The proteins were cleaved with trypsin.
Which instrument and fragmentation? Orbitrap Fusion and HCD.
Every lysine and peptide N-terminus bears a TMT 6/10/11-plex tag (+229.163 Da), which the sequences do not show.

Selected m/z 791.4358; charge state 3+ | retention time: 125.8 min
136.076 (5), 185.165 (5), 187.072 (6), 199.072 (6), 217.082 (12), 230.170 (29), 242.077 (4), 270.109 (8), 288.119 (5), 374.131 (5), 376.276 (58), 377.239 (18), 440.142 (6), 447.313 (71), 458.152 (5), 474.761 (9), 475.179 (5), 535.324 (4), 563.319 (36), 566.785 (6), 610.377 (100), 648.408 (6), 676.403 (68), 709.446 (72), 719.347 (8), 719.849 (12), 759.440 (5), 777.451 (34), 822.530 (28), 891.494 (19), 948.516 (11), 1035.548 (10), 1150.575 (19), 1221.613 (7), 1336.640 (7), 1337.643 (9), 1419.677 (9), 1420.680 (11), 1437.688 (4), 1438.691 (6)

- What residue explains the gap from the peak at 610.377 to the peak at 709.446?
  The residue matching the gap of 99.069 is valine (V), residue mass 99.068.

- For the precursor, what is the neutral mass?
  Neutral mass: 2371.286 Da; formula: (m/z − 1.00728) × 3.

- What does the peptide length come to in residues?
  17 residues.

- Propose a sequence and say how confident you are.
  {"FWITNGSDADTLIVYAK": 0.99}

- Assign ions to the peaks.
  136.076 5 Y immonium
185.165 5 none
187.072 6 internal DA
199.072 6 internal DT-H2O
217.082 12 internal DT
230.170 29 intact tag
242.077 4 none
270.109 8 internal ADT-H2O
288.119 5 internal ADT
374.131 5 internal NGSD
376.276 58 y1
377.239 18 b1
440.142 6 none
447.313 71 y2
458.152 5 none
474.761 9 none
475.179 5 none
535.324 4 a2
563.319 36 b2
566.785 6 none
610.377 100 y3
648.408 6 a3
676.403 68 b3
709.446 72 y4
719.347 8 none
719.849 12 none
759.440 5 b4-H2O
777.451 34 b4
822.530 28 y5
891.494 19 b5
948.516 11 b6
1035.548 10 b7
1150.575 19 b8
1221.613 7 b9
1336.640 7 b10
1337.643 9 b10 isotope
1419.677 9 b11-H2O
1420.680 11 b11-H2O isotope
1437.688 4 b11
1438.691 6 b11 isotope